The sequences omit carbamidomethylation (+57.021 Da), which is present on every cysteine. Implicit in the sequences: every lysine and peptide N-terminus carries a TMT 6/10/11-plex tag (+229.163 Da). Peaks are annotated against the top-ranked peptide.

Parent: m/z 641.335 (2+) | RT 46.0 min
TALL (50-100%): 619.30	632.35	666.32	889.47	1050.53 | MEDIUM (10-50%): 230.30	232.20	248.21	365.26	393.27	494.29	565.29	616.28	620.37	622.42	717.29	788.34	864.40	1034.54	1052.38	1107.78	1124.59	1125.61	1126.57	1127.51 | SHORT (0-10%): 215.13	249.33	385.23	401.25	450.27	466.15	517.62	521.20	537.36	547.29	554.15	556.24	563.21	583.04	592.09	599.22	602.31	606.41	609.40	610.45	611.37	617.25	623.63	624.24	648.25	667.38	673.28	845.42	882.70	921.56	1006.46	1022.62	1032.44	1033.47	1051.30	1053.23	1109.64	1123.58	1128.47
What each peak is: precursor-H2O++ at 632.35, b(8) at 1050.53, b(4) at 666.32, y(9) at 889.47, y(2) at 232.20, b(1) at 393.27, b(3) at 565.29, y(8) at 788.34, y(6) at 616.28, b(2) at 494.29, b(6) at 864.40, a(1) at 365.26, y(7) at 717.29, b(7) at 921.56, y(6)-NH3 at 599.22, y(2)-NH3 at 215.13, a(8) at 1022.62, b(4)-H2O at 648.25, y(4)-NH3 at 401.25, b(3)-H2O at 547.29, b(8)-H2O at 1032.44, a(3) at 537.36, b(4) isotope at 667.38, y(6) isotope at 617.25
Peptide matches:
  YTATPTGEGR, 99%
Modified residues: only the fixed ones
Monoisotopic mass: 1280.6564 Da
Matched intensity: 53%
Order not fixed by the main ion series: P5-T6, G9-R10

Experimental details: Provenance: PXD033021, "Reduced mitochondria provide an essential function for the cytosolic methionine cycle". Derived from Paratrimastix pyriformis. Conditions of this sample: material: cells; tmt channels: differential centrifugation subcellular fractions (LOPIT). Digestion was done with trypsin. Note that the data were acquired on Orbitrap Fusion with CID fragmentation. Low-resolution MS/MS; allow 0.5 m/z on fragment masses.